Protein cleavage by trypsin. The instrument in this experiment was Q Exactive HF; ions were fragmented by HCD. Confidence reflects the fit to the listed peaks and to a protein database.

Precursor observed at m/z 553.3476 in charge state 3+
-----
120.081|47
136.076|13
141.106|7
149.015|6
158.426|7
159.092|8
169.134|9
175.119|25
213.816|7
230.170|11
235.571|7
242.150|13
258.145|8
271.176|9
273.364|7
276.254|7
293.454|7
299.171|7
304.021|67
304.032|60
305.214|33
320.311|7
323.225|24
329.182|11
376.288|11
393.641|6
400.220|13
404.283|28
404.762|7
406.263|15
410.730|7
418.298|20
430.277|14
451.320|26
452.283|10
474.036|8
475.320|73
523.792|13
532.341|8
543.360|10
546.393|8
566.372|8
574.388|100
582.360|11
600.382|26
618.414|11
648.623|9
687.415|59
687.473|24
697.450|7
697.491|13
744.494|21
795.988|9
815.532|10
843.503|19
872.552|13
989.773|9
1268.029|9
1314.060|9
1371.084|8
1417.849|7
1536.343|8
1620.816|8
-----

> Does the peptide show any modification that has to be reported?
Yes - a TMTpro tag on the N-terminus.

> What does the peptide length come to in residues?
Residue count: 15.

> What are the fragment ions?
y1 +R 175.119 | y4 +AAI 430.277 | y5 +L 543.360 | y6 +G 600.382 | y7 +S 687.415 | y9 +GV 843.503 | b1 +[+304.2071]-V 404.283 | b2 +A 475.320 | b3 +V 574.388 | b4 +I 687.473 | b5 +G 744.494 | b6 +A 815.532 | b7 +G 872.552 | y2-NH3 271.176 | a1 376.288 | a3 546.393 | internal IGA 242.150 | internal SGL 258.145 | internal IGAG 299.171 | internal SGLA 329.182 | whole tag 305.214

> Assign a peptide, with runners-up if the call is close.
[+304.2071]-VAVIGAGVSGLAAIR
ID confidence: confident
Other candidates: -